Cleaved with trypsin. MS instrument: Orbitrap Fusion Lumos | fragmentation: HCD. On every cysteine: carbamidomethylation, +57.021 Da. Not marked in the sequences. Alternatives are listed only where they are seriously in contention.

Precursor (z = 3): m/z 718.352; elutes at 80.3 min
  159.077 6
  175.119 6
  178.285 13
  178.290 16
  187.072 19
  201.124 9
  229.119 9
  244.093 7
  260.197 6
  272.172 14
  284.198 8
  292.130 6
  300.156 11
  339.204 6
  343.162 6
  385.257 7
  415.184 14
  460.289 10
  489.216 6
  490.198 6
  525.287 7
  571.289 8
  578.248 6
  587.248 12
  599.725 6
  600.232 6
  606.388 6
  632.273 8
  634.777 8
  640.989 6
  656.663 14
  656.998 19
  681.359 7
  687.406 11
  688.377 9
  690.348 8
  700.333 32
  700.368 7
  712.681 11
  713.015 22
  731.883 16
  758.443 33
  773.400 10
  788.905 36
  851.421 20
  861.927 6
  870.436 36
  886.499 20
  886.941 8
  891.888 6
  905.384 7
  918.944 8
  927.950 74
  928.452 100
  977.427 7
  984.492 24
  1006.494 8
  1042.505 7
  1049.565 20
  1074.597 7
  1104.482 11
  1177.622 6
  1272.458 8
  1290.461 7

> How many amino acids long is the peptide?
Number of residues: 20.

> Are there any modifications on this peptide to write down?
Yes, the peptide bears oxidation on M5.

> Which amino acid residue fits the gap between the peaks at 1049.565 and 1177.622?
The gap comes to 128.057. The residue that fits is glutamine (Q), residue mass 128.059.

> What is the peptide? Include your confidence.
#1 DAGVM(ox)AASWAQYQAQDALIK (prob. 99%)

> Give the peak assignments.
{"a2": 159.077, "b2": 187.072, "b3": 244.093, "y2": 260.197, "b4": 343.162, "b5": 490.198, "y9++": 525.287, "b7": 632.273, "y6": 687.406, "precursor-NH3+++": 712.681, "precursor-NH3+++ 13C": 713.015, "y7": 758.443, "y8": 886.499, "b9": 905.384, "y9": 1049.565, "b11": 1104.482, "y10": 1177.622}
Likely co-fragmented peptide: ADIDYNTSEAHTTYGVIGVK (3+), giving b3 300.156, b4 415.184, b5 578.248, y10 1074.597